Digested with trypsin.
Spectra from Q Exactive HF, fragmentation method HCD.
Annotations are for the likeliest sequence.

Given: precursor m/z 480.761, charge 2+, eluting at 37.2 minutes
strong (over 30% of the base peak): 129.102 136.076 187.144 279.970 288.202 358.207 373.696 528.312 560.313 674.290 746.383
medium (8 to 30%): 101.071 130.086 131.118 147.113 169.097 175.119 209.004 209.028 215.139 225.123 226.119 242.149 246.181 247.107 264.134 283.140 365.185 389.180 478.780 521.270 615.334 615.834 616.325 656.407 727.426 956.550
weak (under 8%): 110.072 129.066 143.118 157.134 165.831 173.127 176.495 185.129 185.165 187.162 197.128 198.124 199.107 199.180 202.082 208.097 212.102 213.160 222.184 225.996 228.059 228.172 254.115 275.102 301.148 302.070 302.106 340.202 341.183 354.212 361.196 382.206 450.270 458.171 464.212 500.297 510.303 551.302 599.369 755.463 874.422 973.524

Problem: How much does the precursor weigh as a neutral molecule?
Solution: 959.507 Da, which is the difference m/z − 1.00728 multiplied by 2.

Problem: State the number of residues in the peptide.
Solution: It has 8 residues.

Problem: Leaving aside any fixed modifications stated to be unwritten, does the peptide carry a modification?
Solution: No.

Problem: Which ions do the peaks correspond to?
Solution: [(187.144, "a2"), (746.383, "y6"), (129.102, "y1-H2O"), (373.696, "y6(2+)"), (358.207, "y3"), (136.076, "imm(Y)"), (147.113, "y1"), (521.270, "y4"), (215.139, "b2"), (130.086, "y1-NH3"), (389.180, "internal PQY"), (101.071, "imm(Q)"), (365.185, "y6-NH3(2+)"), (197.128, "b2-H2O"), (341.183, "y3-NH3")]

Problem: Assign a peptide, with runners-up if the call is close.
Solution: TIPQYPNK
Probability: 0.85
Could also be: none found

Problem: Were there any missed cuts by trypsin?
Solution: Zero missed sites.

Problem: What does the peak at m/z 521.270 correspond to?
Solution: The annotation at m/z 521.270 is y4, which stands for the last 4 residues (YPNK), charge 1+.

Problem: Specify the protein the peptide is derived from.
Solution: Probable succinyl-diaminopimelate desuccinylase (BSQ49_10660, A0A3Q8CMN4, Liquorilactobacillus hordei), residues 257 to 264.

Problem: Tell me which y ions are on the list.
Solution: y1, y3, y4 and y6.